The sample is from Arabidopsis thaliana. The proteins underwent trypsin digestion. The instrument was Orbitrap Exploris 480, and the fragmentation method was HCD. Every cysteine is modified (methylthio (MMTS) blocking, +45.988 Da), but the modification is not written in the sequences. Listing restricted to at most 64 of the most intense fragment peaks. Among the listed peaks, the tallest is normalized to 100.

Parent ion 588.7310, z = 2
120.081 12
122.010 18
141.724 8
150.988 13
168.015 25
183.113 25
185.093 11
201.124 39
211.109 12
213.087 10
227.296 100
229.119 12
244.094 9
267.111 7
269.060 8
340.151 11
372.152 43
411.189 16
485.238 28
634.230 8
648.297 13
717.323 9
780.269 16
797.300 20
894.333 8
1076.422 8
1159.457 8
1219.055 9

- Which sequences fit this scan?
  NEQLYCIVC (high, 99%)

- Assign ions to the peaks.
  168.015 is y1, 244.094 is b2, 372.152 is b3, 485.238 is b4, 648.297 is b5, 780.269 is b6-17, 797.300 is b6

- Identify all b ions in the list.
  b2, b3, b4, b5 and b6.

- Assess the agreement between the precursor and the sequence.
  The m/z should be 588.7314 in theory, so the error is -0.8 ppm.

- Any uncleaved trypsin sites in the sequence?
  The peptide contains none.

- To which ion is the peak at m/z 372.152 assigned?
  The ion observed at m/z 372.152 is b3. It represents the first 3 residues (NEQ), charge 1+.